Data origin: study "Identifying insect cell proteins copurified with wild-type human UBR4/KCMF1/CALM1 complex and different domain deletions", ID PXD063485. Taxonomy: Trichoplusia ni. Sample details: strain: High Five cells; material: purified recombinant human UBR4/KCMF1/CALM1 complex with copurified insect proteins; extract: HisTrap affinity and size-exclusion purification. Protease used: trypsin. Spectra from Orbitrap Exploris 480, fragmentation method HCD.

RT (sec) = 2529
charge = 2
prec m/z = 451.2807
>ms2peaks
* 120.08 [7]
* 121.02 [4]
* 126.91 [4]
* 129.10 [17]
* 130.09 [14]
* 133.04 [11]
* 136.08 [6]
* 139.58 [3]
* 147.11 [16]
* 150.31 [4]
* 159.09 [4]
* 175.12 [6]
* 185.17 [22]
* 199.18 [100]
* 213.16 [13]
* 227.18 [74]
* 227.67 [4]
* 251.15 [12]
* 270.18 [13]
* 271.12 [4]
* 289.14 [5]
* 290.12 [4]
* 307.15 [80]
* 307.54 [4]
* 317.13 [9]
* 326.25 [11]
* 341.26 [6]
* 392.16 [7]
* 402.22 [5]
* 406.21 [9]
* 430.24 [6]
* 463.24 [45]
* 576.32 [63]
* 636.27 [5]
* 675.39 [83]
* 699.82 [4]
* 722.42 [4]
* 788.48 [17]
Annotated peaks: 147.11 [y1 +K], 307.15 [y2 +C[+57.0215]], 406.21 [y3 +V], 463.24 [y4 +G], 576.32 [y5 +L], 675.39 [y6 +V], 788.48 [y7 +L], 227.18 [b2 +LL], 326.25 [b3 +V], 129.10 [y1-H2O], 130.09 [y1-NH3], 289.14 [y2-H2O], 290.12 [y2-NH3], 199.18 [a2], 185.17 [int. LV-CO], 213.16 [int. LV], 270.18 [int. VLG], 317.13 [int. GVC[+57.0215]], 133.04 [imm C(cam)]
Potential peptides:
  LLVLGVC[+57.0215]K [0.99]
Modifications: carbamidomethylation on C7
Precursor mass error: +0.2 ppm
Cleavages seen: 7 of 7
Protein's organism: Trichoplusia ni
Order taken from the database: none